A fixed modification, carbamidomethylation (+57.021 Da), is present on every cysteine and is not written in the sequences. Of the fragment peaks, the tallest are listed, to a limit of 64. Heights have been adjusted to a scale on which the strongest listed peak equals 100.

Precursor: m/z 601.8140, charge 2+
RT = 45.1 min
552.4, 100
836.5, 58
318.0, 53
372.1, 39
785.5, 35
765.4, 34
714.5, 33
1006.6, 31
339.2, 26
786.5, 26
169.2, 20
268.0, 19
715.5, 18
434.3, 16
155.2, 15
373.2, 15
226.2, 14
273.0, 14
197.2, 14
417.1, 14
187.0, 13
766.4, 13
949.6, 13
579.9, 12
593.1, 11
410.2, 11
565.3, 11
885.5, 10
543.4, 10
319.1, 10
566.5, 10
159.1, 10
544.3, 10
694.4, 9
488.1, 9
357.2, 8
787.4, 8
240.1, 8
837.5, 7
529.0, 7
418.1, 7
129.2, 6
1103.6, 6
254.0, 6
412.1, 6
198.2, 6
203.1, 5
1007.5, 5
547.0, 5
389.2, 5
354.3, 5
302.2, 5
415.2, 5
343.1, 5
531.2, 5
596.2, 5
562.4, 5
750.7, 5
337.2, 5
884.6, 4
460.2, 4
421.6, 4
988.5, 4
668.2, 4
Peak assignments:
mz,ion
434.3,y4
565.3,y5
694.4,y6
765.4,y7
836.5,y8
949.6,y9
1006.6,y10
1103.6,y11
552.4,y11++
197.2,b2
988.5,y10-H2O
543.4,y11-H2O++
169.2,a2
226.2,a3
593.1,precursor-H2O++
766.4,y7 isotope
837.5,y8 isotope
1007.5,y10 isotope
Possible peptides:
  VPGLAAEMGTTR	almost certain, 99%
Theoretical neutral mass: 1201.6125 Da
Precursor error: +0.8 ppm
Cleavages seen: 8 of 11
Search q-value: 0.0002
Observed mass: 1201.613 Da
Stretches of unproven order: G9-R12

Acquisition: Biological source: Methylorubrum extorquens PA1. Sample conditions: strain: PA1; material: bacterial cells. Digestion of the proteins employed trypsin. Note that the data were acquired on Orbitrap Fusion with HCD fragmentation. The fragment scans are low resolution (about ±0.5 m/z).